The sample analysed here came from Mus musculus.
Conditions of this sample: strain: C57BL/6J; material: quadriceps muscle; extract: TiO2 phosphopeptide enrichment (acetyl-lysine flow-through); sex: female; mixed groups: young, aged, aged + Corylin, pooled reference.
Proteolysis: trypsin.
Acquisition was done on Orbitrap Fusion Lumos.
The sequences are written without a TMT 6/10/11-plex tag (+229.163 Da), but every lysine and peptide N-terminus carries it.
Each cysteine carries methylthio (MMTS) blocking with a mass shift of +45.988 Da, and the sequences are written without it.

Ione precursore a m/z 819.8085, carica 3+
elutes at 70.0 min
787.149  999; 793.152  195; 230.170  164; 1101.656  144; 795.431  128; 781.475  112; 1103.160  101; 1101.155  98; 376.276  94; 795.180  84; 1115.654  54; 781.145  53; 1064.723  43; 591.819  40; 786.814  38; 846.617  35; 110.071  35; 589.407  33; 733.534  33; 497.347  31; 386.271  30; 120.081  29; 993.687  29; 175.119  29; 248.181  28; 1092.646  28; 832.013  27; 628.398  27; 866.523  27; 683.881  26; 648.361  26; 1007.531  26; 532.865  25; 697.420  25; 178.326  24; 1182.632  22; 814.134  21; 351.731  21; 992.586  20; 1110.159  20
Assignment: RIES[Phospho]LNEEIAFLKK
Certainty: near certain
Other candidates: none
Modified residues: phosphorylation on S4; Elemental formula: C100[13C]12H189N23[15N]3O32P; Monoisotopic mass: 2456.4012 Da; Mass error: +1.0 ppm; Bonds covered: 9 of 13; Taxon: Mus musculus
Peak identities:
- 376.28: y_1
- 733.53: y_2
- 846.62: y_3
- 993.69: y_4
- 497.35: y_4++
- 1064.72: y_5
- 532.87: y_5++
- 589.41: y_6++
- 832.01: y_10++
- 386.27: b_1
- 628.40: b_3
- 866.52: y_11-H3PO4++
- 697.42: b_4-H3PO4
- 1182.63: b_8-H3PO4
- 591.82: b_8-H3PO4++
- 648.36: b_9-H3PO4++
- 683.88: b_10-H3PO4++
- 992.59: b_13-H3PO4++
- 787.15: precursor-H3PO4+++
- 814.13: precursor-NH3+++
- 120.08: immonium F
- 230.17: tag ion